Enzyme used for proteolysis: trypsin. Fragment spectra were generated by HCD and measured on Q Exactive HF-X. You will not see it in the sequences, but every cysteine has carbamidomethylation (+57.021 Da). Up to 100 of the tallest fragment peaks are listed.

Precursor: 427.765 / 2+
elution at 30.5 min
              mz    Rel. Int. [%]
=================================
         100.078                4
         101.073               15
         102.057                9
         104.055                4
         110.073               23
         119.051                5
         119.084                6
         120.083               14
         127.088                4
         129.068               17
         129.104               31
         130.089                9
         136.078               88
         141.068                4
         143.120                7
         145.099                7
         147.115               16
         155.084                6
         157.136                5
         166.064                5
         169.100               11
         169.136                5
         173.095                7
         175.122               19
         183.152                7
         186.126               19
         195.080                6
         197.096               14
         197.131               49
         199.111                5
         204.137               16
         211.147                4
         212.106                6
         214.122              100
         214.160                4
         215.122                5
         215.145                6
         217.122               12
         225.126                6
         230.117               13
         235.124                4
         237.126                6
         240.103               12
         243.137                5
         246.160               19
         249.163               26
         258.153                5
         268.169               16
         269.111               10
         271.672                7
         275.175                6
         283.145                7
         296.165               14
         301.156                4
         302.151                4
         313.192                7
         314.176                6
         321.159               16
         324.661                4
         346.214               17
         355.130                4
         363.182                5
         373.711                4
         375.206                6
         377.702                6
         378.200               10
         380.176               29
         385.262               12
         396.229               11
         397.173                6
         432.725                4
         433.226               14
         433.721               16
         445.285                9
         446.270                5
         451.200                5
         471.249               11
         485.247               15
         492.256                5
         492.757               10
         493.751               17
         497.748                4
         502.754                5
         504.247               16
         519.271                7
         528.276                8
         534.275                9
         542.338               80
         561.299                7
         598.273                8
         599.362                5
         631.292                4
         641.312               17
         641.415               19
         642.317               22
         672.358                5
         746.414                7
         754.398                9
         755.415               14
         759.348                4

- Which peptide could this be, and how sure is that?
  VNVPVAQK, 99%

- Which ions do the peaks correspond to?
  y1 +K: 147.12
y2 +Q: 275.18
y3 +A: 346.21
y4 +V: 445.29
y5 +P: 542.34
y5(2+): 271.67
b2 +VN: 214.12
b3 +V: 313.19
y1-H2O: 129.10
y1-NH3: 130.09
b2-NH3: 197.10
b3-NH3: 296.17
a2: 186.13
int. PVA: 268.17
int. PVAQ: 396.23
Q immonium: 101.07

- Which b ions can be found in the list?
  b2 and b3.

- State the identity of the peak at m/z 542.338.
  That's y5 at m/z 542.338, in other words the last 5 residues (PVAQK), charge 1+.

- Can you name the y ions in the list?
  y1, y2, y3, y4 and y5.